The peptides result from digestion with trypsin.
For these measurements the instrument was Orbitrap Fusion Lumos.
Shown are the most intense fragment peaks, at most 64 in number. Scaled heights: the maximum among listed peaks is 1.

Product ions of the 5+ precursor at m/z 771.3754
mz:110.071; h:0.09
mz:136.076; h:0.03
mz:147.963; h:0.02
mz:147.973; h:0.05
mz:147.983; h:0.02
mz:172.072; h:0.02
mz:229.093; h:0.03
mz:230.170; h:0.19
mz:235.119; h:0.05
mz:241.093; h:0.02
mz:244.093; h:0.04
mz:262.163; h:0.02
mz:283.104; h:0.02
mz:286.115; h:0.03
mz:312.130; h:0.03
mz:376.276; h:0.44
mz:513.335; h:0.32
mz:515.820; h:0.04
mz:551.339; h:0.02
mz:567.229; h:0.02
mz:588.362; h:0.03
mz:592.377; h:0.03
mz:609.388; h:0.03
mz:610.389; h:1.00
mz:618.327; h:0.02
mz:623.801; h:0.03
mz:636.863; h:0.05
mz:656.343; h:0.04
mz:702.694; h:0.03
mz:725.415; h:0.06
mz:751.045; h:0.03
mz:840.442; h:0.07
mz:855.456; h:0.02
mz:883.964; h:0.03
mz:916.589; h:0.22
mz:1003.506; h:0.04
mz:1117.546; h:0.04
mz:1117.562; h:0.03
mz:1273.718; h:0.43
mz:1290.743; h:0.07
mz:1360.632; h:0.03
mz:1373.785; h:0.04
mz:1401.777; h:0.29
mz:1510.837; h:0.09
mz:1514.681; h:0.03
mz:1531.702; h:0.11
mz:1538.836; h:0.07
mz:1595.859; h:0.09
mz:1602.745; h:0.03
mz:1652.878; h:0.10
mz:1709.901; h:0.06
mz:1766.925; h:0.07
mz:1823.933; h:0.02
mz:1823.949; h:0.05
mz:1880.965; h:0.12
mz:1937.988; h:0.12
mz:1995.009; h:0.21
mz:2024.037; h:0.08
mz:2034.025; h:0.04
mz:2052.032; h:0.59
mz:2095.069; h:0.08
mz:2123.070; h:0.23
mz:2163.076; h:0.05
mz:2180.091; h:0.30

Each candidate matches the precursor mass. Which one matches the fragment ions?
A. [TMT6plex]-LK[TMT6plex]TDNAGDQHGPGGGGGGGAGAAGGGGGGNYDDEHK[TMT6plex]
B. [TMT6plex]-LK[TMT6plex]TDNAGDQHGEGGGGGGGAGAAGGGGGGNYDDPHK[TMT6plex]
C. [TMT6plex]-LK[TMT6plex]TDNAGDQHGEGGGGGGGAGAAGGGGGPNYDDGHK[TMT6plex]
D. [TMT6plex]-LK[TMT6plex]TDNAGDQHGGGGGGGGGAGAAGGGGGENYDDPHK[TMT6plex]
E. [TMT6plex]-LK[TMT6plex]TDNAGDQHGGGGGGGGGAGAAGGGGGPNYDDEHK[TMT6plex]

Answer: D
Matched b and y ions by option: 10 for A, 14 for B, 9 for C, 31 for D and 26 for E.

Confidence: 0.99
Fragment matches: y1 = 376.276; y2 = 513.335; y3 = 610.389; y4 = 725.415; y5 = 840.442; y6 = 1003.506; y7 = 1117.546; y8²⁺ = 623.801; y10 = 1360.632; y13 = 1531.702; y14 = 1602.745; b4 = 916.589; b5²⁺ = 515.820; b6²⁺ = 551.339; b8 = 1273.718; b9 = 1401.777; b10 = 1538.836; b11 = 1595.859; b12 = 1652.878; b13 = 1709.901; b13²⁺ = 855.456; b14 = 1766.925; b14²⁺ = 883.964; b15 = 1823.933; b16 = 1880.965; b17 = 1937.988; b18 = 1995.009; b19 = 2052.032; b20 = 2123.070; b21 = 2180.091; b22³⁺ = 751.045; y3-H2O = 592.377; y13-NH3 = 1514.681; b19-H2O = 2034.025; b21-NH3 = 2163.076; a9 = 1373.785; a10 = 1510.837; a19 = 2024.037; a20 = 2095.069; int(GGG) = 172.072; int(GGGG) = 229.093; int(PH) = 235.119; int(DQ) = 244.093; imm H = 110.071; imm Y = 136.076; intact tag = 230.170